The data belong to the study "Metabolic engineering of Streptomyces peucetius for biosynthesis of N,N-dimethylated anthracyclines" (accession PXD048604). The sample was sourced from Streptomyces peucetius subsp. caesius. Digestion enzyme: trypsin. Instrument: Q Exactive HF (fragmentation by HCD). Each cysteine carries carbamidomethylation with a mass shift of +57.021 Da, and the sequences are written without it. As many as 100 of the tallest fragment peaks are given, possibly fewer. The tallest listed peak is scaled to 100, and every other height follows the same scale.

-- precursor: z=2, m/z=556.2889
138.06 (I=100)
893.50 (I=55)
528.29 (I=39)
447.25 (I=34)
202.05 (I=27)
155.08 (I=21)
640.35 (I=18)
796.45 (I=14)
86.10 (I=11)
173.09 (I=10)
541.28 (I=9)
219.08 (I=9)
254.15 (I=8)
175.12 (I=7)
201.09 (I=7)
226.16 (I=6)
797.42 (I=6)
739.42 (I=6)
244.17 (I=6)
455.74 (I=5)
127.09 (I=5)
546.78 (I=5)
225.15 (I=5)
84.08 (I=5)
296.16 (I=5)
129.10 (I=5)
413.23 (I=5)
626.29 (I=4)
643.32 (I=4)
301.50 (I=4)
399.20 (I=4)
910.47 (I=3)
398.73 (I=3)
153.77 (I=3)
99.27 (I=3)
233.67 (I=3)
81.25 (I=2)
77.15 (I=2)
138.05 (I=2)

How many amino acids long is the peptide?
Length: 10 residues.

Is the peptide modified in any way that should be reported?
Yes, this peptide carries oxidation on M2.

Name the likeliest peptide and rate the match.
AM(+15.99)PGVVQHTR
Probability: 99%

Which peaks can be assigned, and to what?
155.08 [b2-64] | 175.12 [y1] | 219.08 [b2] | 254.15 [PGV internal] | 398.73 [y7^2] | 413.23 [y3] | 447.25 [y8^2] | 541.28 [y4] | 640.35 [y5] | 739.42 [y6] | 796.45 [y7] | 893.50 [y8]

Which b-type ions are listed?
b2.

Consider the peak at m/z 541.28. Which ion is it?
At m/z 541.28 the ion is y4, which denotes the last 4 residues (QHTR), charge 1+.